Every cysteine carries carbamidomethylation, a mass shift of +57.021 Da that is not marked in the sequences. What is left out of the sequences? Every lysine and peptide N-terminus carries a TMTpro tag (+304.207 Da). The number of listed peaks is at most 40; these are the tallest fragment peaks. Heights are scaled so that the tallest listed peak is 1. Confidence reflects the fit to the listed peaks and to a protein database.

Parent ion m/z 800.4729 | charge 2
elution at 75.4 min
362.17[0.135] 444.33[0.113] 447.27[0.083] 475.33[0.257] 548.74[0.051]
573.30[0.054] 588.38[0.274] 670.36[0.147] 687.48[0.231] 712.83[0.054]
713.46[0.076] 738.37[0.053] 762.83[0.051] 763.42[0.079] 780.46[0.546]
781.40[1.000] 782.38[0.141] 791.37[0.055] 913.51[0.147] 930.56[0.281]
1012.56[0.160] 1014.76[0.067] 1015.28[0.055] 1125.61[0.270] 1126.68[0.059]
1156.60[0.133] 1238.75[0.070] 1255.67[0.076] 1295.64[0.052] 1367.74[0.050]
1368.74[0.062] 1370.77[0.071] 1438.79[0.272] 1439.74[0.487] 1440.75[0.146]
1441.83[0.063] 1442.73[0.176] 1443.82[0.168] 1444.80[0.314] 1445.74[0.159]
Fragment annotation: 362.17 b(1), 444.33 y(4), 447.27 a(2), 475.33 b(2), 573.30 y(5), 588.38 b(3), 670.36 y(6), 687.48 b(4), 780.46 y(7)-H2O, 781.40 y(7)-NH3, 782.38 y(7)-NH3 isotope, 791.37 prec-H2O++, 913.51 y(8), 930.56 b(6), 1012.56 y(9), 1125.61 y(10), 1126.68 y(10) isotope, 1156.60 b(8), 1255.67 b(9), 1368.74 b(10)
Candidate: GILVDQPEVLGR
Probability: 99%
Theoretical neutral mass: 1598.9316 Da
Error: -0.2 ppm
Share of listed intensity explained: 63%
Bond coverage: 9 of 11
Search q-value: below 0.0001
Protein: O-methyltransferase (KY5_0301, A0A291Q0Q7)
Residues: 196-207
Species: Streptomyces formicae
Neutral mass: 1598.931 Da
Residues whose order the peaks leave open: D5-Q6, G11-R12

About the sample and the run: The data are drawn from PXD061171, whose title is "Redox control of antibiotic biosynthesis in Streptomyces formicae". Sample source (organism): Streptomyces formicae. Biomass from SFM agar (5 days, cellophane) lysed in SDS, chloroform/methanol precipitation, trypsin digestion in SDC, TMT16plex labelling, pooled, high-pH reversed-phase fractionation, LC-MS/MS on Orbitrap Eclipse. Experimental condition: material: whole-cell biomass; medium: SFM agar; time: 5 days growth. Enzyme: trypsin. The instrument was Orbitrap Eclipse, and the fragmentation method was CID. Fragments were measured at unit resolution, so match them within 0.5 m/z.